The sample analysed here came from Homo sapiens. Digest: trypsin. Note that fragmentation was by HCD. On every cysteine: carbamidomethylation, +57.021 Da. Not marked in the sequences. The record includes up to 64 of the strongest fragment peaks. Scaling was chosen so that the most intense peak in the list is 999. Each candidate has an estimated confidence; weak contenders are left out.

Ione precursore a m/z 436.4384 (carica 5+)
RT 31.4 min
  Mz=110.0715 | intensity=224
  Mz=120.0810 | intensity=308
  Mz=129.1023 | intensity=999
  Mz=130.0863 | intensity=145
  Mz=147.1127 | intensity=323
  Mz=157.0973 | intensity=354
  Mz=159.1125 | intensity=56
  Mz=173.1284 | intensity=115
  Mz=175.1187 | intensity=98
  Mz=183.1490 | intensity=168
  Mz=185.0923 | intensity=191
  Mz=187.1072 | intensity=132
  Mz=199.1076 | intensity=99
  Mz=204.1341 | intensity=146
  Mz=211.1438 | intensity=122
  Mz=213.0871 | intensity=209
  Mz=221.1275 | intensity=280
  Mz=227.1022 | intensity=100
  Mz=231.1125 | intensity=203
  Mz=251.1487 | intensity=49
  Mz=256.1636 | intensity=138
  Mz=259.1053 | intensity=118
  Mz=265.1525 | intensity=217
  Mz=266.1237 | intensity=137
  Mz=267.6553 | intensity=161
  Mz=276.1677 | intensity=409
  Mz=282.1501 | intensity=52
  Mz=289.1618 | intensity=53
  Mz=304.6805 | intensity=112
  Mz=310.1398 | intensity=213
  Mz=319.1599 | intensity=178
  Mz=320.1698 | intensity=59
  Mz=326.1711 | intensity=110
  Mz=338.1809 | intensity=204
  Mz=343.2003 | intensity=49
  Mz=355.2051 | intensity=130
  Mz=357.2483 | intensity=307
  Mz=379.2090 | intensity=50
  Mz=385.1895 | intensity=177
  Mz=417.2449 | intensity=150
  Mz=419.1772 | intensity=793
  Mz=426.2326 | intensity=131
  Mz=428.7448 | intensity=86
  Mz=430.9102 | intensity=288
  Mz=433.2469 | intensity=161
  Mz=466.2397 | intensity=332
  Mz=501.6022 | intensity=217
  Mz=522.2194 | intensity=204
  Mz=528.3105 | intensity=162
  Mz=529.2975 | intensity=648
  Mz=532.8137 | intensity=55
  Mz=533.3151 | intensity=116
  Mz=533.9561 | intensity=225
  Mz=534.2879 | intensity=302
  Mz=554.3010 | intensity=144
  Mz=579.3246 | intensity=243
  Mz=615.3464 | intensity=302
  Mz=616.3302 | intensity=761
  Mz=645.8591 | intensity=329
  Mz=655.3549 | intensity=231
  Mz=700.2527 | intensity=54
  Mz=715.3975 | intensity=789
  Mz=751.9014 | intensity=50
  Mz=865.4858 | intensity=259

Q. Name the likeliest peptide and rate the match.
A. SLHQLPPDPEKAPITHGNVK
Posterior probability: 99%

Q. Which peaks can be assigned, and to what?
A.
147.1127  y(1)
417.2449  y(4)
554.3010  y(5)
655.3549  y(6)
865.4858  y(8)
433.2469  y(8)^2
532.8137  y(10)^2
645.8591  y(12)^2
430.9102  y(12)^3
751.9014  y(14)^2
501.6022  y(14)^3
533.9561  y(15)^3
338.1809  b(3)
466.2397  b(4)
579.3246  b(5)
129.1023  y(1)-H2O
130.0863  y(1)-NH3
343.2003  y(3)-NH3
320.1698  b(3)-H2O
173.1284  a(2)
310.1398  int. PPD
379.2090  int. LHQ
426.2326  int. PEKA
110.0715  immonium H
534.2879  y(15)^3 isotope

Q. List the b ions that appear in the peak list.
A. b3, b4 and b5.

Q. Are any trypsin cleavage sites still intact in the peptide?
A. 1 found, after K11.